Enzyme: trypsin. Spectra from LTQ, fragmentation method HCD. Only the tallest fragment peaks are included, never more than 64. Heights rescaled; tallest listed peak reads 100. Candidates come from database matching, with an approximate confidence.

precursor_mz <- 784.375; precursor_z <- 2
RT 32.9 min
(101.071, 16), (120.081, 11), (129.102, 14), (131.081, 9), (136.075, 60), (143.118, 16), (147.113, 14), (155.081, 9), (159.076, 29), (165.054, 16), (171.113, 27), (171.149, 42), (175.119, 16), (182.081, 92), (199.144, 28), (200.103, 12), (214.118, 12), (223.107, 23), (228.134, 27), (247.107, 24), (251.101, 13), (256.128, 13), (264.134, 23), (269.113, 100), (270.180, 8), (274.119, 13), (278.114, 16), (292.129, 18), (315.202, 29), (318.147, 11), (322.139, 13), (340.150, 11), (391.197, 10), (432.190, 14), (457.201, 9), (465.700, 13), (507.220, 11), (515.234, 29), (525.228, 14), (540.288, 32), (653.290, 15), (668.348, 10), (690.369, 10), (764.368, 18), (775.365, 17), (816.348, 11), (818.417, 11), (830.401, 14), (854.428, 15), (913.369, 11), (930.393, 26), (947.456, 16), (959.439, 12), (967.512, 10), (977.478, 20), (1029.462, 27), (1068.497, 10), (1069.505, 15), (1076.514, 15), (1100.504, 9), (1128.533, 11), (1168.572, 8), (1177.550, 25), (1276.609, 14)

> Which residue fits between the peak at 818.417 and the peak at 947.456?
The two peaks differ by 129.039; this matches glutamate (E), residue mass 129.043.

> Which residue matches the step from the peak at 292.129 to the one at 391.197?
They sit 99.068 apart, and that matches valine (V) (residue mass 99.068).

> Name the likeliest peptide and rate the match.
QYVTEEDVNMAIR (prob. 0.99)

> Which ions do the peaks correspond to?
a1 (101.071), imm(Y) (136.075), y1 (175.119), a2 (264.134), b2-H2O (274.119), b2 (292.129), b3 (391.197), parent-H2O 2+ (775.365), y7 (818.417), y8 (947.456), y10 (1177.550), y11 (1276.609)